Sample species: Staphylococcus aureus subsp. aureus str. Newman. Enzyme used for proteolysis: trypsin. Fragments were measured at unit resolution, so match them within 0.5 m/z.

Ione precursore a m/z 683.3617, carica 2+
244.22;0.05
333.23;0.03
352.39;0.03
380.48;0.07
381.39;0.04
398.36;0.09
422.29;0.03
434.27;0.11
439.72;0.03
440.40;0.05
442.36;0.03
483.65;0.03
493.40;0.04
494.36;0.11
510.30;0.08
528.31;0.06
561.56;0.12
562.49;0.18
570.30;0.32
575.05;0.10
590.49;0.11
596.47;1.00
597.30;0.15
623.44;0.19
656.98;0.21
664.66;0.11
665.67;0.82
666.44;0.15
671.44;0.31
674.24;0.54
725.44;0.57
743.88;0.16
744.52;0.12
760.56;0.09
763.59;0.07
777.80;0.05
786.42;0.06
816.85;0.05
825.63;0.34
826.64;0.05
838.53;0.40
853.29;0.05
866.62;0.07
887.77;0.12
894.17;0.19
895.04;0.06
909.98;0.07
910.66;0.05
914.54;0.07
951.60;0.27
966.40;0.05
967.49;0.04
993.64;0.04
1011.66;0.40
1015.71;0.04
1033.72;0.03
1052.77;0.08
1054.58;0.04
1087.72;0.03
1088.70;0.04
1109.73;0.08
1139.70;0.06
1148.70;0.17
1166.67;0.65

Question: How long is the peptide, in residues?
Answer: It contains 12 residues.

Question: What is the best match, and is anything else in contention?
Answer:
1. AQGGTLIYQTWK (99%)

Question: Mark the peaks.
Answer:
333.23,y2
398.36,b5-NH3
434.27,y3
510.30,b6-H2O
528.31,b6
562.49,y4
575.05,y10-H2O++
623.44,b7-H2O
674.24,precursor-H2O++
725.44,y5
786.42,b8-H2O
838.53,y6
914.54,b9-H2O
951.60,y7
1015.71,b10-H2O
1033.72,b10
1052.77,y8
1109.73,y9
1148.70,y10-H2O
1166.67,y10

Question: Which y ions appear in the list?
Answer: y2, y3, y4, y5, y6, y7, y8, y9 and y10.

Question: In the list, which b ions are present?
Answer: b6 and b10.

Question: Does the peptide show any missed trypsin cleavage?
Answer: Zero.

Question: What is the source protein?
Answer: NAD dependent epimerase/dehydratase family protein (NWMN_2341, A0A0H3KIN8), residues 265 to 276.